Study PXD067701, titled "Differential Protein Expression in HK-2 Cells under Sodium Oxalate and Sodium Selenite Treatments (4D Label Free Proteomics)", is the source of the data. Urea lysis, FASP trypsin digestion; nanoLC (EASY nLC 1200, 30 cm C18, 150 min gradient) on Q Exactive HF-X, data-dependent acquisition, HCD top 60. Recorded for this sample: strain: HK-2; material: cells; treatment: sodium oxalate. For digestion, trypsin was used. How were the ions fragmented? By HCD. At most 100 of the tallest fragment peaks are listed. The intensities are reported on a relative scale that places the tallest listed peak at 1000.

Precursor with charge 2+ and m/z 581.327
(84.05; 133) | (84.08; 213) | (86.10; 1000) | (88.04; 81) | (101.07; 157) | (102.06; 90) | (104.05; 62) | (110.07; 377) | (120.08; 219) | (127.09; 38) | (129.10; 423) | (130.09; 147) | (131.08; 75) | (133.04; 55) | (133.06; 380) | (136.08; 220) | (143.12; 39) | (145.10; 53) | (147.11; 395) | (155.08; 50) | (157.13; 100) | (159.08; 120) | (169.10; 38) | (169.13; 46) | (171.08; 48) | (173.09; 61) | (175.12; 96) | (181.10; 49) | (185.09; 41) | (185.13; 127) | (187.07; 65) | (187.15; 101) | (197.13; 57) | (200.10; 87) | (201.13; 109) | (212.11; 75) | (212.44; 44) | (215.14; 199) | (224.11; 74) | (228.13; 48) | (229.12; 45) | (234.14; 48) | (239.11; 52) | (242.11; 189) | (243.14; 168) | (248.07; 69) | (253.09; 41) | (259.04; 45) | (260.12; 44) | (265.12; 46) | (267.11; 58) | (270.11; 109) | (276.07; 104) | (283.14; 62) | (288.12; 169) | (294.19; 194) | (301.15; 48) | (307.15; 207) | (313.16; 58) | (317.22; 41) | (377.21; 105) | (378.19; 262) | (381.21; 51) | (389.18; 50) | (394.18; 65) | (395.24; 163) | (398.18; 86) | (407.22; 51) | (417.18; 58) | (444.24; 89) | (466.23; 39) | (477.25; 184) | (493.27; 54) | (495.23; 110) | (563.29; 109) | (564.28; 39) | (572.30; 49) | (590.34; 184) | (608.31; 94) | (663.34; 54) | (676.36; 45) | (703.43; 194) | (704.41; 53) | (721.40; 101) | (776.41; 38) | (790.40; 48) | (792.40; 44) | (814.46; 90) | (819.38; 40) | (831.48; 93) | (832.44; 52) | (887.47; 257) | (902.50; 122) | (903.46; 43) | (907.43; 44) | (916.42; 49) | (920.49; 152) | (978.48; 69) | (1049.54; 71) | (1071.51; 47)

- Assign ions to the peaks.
  y1+ 147.11, y2+ 307.15, y3+ 378.19, y4+ 477.25, y5+ 590.34, y6+ 703.43, y7+ 831.48, b2+ 159.08, b3+ 260.12, b6+ 572.30, y1-H2O+ 129.10, y1-NH3+ 130.09, y7-NH3+ 814.46, b3-H2O+ 242.11, b4-H2O+ 313.16, a2+ 131.08, immonium Q-NH3 84.05, immonium K-NH3 84.08, immonium L/I 86.10, immonium Q 101.07, immonium C(cam) 133.04

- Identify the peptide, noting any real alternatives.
  ASTAQLLVAC[+57.0215]K, 99%